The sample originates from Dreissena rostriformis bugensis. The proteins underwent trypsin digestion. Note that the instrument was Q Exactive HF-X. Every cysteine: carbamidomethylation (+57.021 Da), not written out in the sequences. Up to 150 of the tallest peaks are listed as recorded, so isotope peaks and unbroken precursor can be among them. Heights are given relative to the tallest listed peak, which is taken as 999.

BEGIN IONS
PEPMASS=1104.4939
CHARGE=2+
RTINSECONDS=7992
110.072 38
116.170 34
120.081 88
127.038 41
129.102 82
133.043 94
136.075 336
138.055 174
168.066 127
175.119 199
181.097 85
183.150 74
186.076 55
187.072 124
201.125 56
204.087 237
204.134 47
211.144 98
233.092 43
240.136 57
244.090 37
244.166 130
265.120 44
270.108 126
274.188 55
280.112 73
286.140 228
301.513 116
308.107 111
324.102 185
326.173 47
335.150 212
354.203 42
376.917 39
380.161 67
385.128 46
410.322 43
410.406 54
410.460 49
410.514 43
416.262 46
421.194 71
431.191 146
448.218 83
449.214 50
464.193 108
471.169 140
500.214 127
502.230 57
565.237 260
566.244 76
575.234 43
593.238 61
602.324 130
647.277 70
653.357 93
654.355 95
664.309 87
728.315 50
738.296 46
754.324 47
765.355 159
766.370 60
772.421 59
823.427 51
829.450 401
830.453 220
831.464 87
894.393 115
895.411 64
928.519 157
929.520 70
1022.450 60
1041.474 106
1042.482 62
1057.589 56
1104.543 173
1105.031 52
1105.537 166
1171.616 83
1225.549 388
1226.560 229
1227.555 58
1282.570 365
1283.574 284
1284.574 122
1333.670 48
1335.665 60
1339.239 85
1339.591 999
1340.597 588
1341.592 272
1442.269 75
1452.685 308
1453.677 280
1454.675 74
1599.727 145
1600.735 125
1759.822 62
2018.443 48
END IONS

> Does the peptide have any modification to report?
No modifications to list.

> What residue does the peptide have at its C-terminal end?
Arginine, i.e. R.

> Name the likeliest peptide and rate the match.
{"EGVYCFLGGPSFETVTECR": "99%"}

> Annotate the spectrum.
120.081 immonium F; 133.043 immonium C(cam); 136.075 immonium Y; 175.119 y1; 187.072 b2; 201.125 int TV; 280.112 int CF-CO; 286.140 b3; 308.107 int CF; 324.102 int YC; 335.150 y2; 421.194 int CFL; 431.191 b4-H2O; 464.193 y3; 471.169 int YCF; 565.237 y4; 566.244 y4 M+1; 647.277 y5-NH3; 664.309 y5; 738.296 b6-H2O; 765.355 y6; 894.393 y7; 1041.474 y8; 1042.482 y8 M+1; 1225.549 y10; 1226.560 y10 M+1; 1227.555 y10 M+2; 1282.570 y11; 1283.574 y11 M+1; 1284.574 y11 M+2; 1339.591 y12; 1340.597 y12 M+1; 1341.592 y12 M+2; 1452.685 y13; 1453.677 y13 M+1; 1454.675 y13 M+2; 1599.727 y14; 1600.735 y14 M+1

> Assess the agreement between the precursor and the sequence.
Expected m/z 1104.4904; deviation +3.1 ppm.

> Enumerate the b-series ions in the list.
b2 and b3.

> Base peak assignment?
The annotation at m/z 1339.591 is y12, which stands for the last 12 residues (GGPSFETVTECR), charge 1+.